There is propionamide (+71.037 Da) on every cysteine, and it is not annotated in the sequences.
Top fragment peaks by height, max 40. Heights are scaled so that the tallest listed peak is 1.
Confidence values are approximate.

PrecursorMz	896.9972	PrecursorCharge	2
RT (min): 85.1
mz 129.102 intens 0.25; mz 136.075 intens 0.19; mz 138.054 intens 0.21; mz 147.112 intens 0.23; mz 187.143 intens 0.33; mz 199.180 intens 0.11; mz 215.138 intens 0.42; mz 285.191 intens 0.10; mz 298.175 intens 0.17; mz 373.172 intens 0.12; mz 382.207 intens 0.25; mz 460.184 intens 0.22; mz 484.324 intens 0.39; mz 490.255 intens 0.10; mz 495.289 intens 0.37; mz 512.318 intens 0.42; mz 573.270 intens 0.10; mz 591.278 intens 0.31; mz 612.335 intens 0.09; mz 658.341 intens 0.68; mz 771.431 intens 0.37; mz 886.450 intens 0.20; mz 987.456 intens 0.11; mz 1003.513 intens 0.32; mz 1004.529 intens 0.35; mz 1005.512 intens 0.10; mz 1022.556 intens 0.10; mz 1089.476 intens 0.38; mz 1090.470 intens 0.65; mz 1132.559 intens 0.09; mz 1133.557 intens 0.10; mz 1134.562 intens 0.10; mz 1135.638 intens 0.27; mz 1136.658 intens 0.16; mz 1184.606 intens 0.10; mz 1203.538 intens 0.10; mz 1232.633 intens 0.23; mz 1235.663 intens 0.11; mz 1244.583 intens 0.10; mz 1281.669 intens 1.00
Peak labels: 147.112 y1 +K, 490.255 y4 +VS[+27.9949]E, 658.341 y6 +PA, 771.431 y7 +L, 886.450 y8 +D, 1184.606 y12, 1281.669 y13 +P, 285.191 b3 +KGV, 512.318 b5 +NL, 1022.556 b11, 1135.638 b12 +L, 129.102 y1-H2O, 373.172 y3-H2O, 382.207 b4-NH3, 495.289 b5-NH3, 484.324 a5
Putative peptide: KGVNLPGAAVDLPAVS[+27.9949]EK
Assignment confidence: 0.40
Next best: none close

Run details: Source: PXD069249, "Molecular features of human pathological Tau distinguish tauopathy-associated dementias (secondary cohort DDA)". Species: Homo sapiens. Sample details: material: brain tissue, Brodmann area 39; extract: sarkosyl-insoluble fraction; clinical group: corticobasal degeneration. Enzymatic digestion was performed using trypsin. The instrument in this experiment was Q Exactive HF; ions were fragmented by HCD.